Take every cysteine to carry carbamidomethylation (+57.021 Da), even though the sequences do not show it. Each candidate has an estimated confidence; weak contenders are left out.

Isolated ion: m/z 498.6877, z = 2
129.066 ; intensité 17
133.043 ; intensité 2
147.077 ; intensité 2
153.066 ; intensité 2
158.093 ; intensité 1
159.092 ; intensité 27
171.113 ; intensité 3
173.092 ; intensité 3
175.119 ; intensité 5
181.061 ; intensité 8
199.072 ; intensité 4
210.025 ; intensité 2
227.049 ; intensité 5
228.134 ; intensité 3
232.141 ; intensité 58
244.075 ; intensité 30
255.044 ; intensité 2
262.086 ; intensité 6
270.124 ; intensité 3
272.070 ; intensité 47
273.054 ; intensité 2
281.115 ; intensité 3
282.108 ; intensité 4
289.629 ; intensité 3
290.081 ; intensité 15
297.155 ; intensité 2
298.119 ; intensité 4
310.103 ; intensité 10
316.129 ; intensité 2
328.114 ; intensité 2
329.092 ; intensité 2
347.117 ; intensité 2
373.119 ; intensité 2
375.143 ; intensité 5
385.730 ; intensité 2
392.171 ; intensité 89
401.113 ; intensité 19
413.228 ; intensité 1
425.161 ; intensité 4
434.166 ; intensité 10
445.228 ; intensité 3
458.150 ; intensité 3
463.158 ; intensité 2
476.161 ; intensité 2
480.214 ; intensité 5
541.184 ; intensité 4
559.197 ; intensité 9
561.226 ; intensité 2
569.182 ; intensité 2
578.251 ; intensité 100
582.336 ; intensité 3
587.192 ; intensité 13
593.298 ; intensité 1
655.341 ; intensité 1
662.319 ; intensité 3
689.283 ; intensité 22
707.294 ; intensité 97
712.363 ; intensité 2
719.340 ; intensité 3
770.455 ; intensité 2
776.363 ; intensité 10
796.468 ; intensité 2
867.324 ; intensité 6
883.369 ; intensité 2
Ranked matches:
1) ECEWCGR, very strong
Mods: only the fixed ones; Molecular formula: C39H57N13O14S2; Calculated monoisotopic mass: 995.3589 Da; Error: +1.9 ppm; Bond coverage: 6 of 6; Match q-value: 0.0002; Protein: Elongation factor Tu (tuf, Q3ZXX3); Position in protein: 187-193; Taxon: Dehalococcoides mccartyi; Observed mass: 995.361 Da; Order not fixed by the main ion series: none
Assigned peaks:
y1	175.119
y2	232.141
y3	392.171
y4	578.251
y4++	289.629
y5	707.294
y6	867.324
y6++	434.166
b2	290.081
y1-NH3	158.093
y3-NH3	375.143
y4-NH3	561.226
y4-NH3++	281.115
y5-H2O	689.283
y6-H2O++	425.161
b2-H2O	272.070
b3-H2O	401.113
b4-H2O	587.192
a2	262.086
int EW-H2O	298.119
int EW	316.129
int WC	347.117
int CEW-H2O	458.150
int CEW	476.161
immonium C(cam)	133.043
immonium W	159.092

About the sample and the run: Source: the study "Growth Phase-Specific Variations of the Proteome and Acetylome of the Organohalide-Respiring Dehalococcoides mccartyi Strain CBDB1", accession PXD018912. This sample is of Dehalococcoides mccartyi CBDB1 origin. The proteins underwent trypsin digestion.